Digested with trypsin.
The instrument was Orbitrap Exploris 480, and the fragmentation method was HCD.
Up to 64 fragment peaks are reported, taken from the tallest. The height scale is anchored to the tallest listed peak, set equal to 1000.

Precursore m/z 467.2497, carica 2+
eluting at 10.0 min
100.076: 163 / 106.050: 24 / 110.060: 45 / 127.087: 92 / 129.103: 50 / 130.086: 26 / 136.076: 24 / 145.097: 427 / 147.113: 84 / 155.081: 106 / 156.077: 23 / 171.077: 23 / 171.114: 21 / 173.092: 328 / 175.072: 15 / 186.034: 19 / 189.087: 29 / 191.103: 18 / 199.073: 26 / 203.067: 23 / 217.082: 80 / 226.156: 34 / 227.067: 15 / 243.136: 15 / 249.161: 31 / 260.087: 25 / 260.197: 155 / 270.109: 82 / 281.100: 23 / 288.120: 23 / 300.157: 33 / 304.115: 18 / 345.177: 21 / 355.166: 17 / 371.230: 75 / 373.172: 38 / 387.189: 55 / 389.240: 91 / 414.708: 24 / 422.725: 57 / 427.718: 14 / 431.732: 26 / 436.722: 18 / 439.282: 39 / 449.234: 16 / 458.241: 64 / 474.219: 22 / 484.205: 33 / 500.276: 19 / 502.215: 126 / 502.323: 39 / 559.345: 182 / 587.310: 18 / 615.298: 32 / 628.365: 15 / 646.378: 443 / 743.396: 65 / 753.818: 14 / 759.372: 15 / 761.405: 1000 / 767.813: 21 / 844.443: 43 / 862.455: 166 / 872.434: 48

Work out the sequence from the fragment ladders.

The precursor has m/z 467.2497 and charge 2+, which gives a neutral mass of 932.485 Da.

y ladder as read from the C-terminus, with water plus a proton (19.018) as the base:
y1 147.113: +128.095 = K
y2 260.197: +113.084 = L/I
y3 389.240: +129.043 = E
y4 502.323: +113.083 = L/I
y5 559.345: +57.022 = G
y6 646.378: +87.033 = S
y7 761.405: +115.027 = D
y8 862.455: +101.050 = T
Step from the last y ion to MH+: 71.04 = A

b series, N-terminal end first, starting from the mass of a proton (1.007):
b2 173.092: +172.085 = a mass that would fit A + T
b3 288.120: +115.028 = D

Record: peptide ATDSGIEIK, matched; mass 932.481 Da, calculated. Telling L from I takes more than these masses.

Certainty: almost certain
Peak assignments:
y1-H2O: 129.103
y1-NH3: 130.086
a2: 145.097
y1: 147.113
b2-H2O: 155.081
GI internal: 171.114
b2: 173.092
DS-CO internal: 175.072
TD-CO internal: 189.087
TD-H2O internal: 199.073
DS internal: 203.067
TD internal: 217.082
IE internal: 243.136
DSG internal: 260.087
y2: 260.197
b3-H2O: 270.109
b3: 288.120
GIE internal: 300.157
TDS internal: 304.115
y3-H2O: 371.230
DSGI internal: 373.172
SGIE internal: 387.189
y3: 389.240
y8-H2O++: 422.725
y8++: 431.732
precursor-H2O++: 458.241
y4: 502.323
y5: 559.345
y6-H2O: 628.365
y6: 646.378
y7-H2O: 743.396
y7: 761.405
y8-H2O: 844.443
y8: 862.455